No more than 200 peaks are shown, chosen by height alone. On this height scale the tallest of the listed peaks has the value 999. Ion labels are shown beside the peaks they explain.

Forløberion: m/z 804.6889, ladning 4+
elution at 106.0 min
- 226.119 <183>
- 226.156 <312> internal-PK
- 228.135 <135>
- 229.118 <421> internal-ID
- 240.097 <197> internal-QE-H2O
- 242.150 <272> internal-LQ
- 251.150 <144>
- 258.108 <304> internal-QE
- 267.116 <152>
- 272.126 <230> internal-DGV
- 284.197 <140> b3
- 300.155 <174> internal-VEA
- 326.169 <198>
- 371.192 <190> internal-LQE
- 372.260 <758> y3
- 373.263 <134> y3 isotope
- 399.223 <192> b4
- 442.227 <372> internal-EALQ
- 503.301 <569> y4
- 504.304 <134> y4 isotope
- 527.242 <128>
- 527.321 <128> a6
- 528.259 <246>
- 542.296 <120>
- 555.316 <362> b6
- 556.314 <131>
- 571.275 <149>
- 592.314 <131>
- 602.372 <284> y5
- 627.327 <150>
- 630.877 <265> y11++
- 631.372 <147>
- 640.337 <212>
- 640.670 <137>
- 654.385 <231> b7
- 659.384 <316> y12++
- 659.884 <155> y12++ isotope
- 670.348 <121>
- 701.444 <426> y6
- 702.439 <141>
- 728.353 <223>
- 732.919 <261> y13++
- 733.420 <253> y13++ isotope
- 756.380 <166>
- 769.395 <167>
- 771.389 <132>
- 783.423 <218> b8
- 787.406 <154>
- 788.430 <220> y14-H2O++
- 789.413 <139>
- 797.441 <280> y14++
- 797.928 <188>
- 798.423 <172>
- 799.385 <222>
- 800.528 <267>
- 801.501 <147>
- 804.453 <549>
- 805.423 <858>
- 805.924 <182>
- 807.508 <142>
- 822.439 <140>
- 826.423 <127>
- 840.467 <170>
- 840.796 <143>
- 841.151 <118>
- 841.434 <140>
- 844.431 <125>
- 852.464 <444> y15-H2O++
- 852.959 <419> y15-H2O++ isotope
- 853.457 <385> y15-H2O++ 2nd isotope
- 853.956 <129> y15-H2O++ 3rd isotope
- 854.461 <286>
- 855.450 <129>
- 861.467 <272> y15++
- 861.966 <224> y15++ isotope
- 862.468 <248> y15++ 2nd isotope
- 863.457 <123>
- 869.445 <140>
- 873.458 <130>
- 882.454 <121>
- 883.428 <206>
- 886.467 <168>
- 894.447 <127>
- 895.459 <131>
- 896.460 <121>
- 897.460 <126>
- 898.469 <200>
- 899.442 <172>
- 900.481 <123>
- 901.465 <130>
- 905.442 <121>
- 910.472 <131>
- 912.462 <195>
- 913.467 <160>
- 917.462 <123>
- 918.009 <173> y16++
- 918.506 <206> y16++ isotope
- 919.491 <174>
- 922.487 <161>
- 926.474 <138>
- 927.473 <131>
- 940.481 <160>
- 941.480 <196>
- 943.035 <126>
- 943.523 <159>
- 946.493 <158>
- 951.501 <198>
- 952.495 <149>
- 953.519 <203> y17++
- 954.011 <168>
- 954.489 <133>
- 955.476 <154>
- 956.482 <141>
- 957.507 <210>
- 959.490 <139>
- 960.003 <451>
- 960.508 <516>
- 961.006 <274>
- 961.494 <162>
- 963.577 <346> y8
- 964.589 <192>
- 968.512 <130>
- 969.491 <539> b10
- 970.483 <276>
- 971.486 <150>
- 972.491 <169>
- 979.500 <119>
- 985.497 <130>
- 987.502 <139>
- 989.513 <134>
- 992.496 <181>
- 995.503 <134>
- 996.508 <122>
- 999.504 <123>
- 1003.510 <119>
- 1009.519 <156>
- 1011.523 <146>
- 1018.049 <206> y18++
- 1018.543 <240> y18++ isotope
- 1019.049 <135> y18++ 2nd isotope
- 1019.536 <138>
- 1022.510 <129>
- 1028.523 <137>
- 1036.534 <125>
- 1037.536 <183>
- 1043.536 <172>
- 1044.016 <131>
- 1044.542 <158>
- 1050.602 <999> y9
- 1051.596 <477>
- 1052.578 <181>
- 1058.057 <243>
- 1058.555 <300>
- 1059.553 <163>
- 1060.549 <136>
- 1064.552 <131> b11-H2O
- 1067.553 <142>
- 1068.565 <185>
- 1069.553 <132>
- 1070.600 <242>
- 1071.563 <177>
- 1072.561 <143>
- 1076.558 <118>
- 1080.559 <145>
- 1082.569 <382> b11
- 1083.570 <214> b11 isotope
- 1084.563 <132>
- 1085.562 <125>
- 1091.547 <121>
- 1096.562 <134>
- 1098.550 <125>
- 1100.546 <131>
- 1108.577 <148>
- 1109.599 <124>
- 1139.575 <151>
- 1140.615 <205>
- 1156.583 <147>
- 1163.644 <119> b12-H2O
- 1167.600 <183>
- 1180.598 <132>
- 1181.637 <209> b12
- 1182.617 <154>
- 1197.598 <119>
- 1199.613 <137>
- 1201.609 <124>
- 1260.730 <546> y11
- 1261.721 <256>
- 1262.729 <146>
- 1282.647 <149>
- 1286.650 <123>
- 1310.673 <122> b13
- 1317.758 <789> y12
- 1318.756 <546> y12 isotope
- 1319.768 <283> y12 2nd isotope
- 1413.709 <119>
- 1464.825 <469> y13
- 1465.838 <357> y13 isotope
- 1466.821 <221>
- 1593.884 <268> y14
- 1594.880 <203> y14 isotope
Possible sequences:
  GLIDGVVEADLVEALQEFGPISYVVVMPKK 0.99
Chemical formula: C148H239N33O44S; Calculated monoisotopic mass: 3214.7199 Da; Precursor error: +2.0 ppm; Share of listed intensity explained: 42%; Bond coverage: 21 of 29; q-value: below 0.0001; Measured neutral mass: 3214.726 Da; Residues the ladder does not order: G1-I3, G5-V6, A9-D10, P20-I21, Y23-V24, P28-K30

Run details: Sample origin: Mus musculus. The sample: strain: NRAS-mutated mouse melanoma cells; material: cultured melanoma cells; medium: HAM F-12 with 10% fetal bovine serum; extract: anti-ARAF immunoprecipitation, on-bead tryptic digest. Protein cleavage by trypsin. The instrument was Q Exactive HF-X, and the fragmentation method was HCD.